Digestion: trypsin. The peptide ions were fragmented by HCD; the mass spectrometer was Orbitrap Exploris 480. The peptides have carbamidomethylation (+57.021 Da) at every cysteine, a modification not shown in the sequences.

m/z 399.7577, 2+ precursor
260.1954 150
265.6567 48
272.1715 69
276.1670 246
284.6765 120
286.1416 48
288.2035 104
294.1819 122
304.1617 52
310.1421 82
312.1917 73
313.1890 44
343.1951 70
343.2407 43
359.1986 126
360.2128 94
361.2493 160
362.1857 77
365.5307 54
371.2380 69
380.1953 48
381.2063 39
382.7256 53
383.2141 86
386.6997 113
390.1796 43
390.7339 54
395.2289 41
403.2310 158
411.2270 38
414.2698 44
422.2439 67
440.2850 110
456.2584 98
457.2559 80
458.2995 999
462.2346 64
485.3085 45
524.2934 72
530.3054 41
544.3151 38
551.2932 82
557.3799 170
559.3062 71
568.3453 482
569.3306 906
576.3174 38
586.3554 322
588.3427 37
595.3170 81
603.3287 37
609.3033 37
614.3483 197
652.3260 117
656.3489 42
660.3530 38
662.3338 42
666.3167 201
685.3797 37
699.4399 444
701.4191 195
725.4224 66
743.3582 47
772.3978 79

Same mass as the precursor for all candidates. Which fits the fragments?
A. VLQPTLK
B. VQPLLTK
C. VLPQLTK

A, peptide VLQPTLK. Matched b and y ions by option: 5 for A, 2 for B and 3 for C.

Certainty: secure, 98%
Identified fragments: y2 = 260.1954, y5-H2O^2 = 284.6765, int(PTL-H2O) = 294.1819, int(PTL) = 312.1917, y3-H2O = 343.2407, y3 = 361.2493, y4-H2O = 440.2850, y4 = 458.2995, y5-H2O = 568.3453, y5-NH3 = 569.3306, y5 = 586.3554, y6 = 699.4399